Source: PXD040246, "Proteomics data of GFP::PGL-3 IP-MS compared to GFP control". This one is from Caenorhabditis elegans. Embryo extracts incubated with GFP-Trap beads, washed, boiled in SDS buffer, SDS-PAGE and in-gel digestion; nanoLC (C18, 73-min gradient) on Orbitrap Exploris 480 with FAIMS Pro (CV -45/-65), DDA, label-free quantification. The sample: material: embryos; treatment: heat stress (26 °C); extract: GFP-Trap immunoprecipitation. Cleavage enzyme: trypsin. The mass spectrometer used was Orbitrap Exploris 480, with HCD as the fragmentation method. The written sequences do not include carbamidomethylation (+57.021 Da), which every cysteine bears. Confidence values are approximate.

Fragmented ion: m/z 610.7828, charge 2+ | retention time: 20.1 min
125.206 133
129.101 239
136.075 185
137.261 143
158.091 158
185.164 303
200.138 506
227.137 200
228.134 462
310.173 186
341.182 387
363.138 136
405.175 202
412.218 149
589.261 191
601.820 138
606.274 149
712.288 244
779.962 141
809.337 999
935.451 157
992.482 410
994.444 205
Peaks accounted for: 712.288 y7, 809.337 y8, 405.175 y8++, 994.444 y10, 227.137 b2, 341.182 b3, 412.218 b4, 129.101 y1-H2O
Peptide call: [Acetyl]-ALNAPSGSCSSK
Estimated confidence: probable
Runners-up: n/a
Modified residues: acetylation on the N-terminus
Formula: C48H81N15O20S
Matched intensity: 44%
Cleavages seen: 4 of 11
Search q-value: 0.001
Taxon: Caenorhabditis elegans
Observed mass: 1219.551 Da